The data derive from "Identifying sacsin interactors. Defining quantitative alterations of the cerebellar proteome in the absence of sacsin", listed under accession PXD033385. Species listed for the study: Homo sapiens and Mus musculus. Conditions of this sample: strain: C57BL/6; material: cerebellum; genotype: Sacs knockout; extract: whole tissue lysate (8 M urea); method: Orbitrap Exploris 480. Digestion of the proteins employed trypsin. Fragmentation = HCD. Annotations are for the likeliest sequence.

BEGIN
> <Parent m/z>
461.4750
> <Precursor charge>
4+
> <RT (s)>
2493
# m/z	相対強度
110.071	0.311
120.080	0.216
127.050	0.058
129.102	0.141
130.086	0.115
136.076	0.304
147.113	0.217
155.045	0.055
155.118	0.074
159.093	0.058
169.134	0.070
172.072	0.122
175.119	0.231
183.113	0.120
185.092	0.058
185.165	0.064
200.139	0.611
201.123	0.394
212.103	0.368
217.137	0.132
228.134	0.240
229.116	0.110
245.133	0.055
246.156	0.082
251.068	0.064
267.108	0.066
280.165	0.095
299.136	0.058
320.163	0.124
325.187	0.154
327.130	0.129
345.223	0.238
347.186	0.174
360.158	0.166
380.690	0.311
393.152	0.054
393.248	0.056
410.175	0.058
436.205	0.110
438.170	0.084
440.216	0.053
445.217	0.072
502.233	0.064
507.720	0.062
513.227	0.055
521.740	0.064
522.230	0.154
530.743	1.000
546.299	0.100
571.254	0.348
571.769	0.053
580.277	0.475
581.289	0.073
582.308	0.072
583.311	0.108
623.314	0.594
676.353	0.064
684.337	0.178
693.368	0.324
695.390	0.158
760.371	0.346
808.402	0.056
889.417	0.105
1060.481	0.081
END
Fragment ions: 530.74 [y9²⁺] | 200.14 [internal NI-CO] | 623.31 [y5] | 580.28 [y10²⁺] | 212.10 [internal PN] | 571.25 [b5] | 760.37 [y6] | 380.69 [y6²⁺] | 110.07 [imm(H)] | 136.08 [imm(Y)] | 228.13 [internal NI] | 345.22 [y3] | 175.12 [y1] | 684.34 [b6] | 360.16 [b3] | 522.23 [y9-NH3²⁺] | 325.19 [internal PNI] | 217.14 [a2] | 327.13 [internal DPN] | 172.07 [internal GN] | 436.21 [y7-H2O²⁺] | 889.42 [y7] | 438.17 [internal GNEH] | 246.16 [y2] | 1060.48 [y9] | 267.11 [internal EH] | 502.23 [y8²⁺] | 521.74 [y9-H2O²⁺] | 245.13 [b2] | 571.77 [y10-NH3²⁺] | 440.22 [internal DPNI]
Peptide candidates:
  IMDPNIVGNEHYDVAR	99%
Formula: C79H123N23O26S
Precursor error: -1.2 ppm
Explained intensity: 67%
Cleavages seen: 12 of 15
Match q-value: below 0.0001
Precursor neutral mass: 1841.871 Da